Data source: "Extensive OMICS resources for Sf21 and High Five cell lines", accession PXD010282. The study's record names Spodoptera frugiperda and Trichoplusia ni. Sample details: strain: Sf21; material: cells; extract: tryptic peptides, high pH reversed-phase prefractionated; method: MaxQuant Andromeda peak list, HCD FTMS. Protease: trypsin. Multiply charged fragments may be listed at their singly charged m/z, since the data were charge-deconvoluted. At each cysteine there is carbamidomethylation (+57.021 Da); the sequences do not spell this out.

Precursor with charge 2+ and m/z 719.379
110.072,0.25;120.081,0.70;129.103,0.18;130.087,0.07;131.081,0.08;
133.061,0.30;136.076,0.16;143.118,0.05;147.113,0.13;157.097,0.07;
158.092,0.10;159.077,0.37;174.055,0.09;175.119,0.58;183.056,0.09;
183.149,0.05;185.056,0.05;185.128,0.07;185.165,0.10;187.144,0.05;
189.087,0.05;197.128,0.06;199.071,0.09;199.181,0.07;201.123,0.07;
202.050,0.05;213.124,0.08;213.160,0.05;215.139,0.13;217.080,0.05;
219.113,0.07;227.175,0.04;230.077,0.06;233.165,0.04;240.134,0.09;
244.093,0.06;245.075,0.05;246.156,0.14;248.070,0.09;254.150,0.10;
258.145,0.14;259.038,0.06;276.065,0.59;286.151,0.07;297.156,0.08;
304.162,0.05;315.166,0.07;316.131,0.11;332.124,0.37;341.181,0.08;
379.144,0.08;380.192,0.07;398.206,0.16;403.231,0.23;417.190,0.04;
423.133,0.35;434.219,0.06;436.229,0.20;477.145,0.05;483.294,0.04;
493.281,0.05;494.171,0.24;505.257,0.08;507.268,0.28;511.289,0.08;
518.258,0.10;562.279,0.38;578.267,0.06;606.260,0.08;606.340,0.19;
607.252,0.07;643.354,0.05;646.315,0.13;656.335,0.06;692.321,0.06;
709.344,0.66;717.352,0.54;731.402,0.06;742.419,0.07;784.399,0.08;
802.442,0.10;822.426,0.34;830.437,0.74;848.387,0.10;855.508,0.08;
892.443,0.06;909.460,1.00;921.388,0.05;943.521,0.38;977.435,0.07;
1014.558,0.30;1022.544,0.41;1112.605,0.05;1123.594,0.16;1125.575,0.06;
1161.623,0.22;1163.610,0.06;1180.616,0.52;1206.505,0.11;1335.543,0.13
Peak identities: {"175.119": "y1", "434.219": "y3", "505.257": "y4", "562.279": "y5", "709.344": "y6", "822.426": "y7", "909.460": "y8", "1022.544": "y9", "1123.594": "y10", "1180.616": "y11", "159.077": "b2", "258.145": "b3", "315.166": "b4", "158.092": "y1-NH3", "286.151": "y2-NH3", "417.190": "y3-NH3", "692.321": "y6-NH3", "892.443": "y8-NH3", "240.134": "b3-H2O", "297.156": "b4-H2O", "398.206": "b5-H2O", "511.289": "b6-H2O", "131.081": "a2", "120.081": "imm(F)"}
Candidates:
#1 TGVGTLSIFGAMQR (confident)
PTMs: none; Chemical formula: C62H104N18O19S; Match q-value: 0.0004; Neutral mass: 1436.743 Da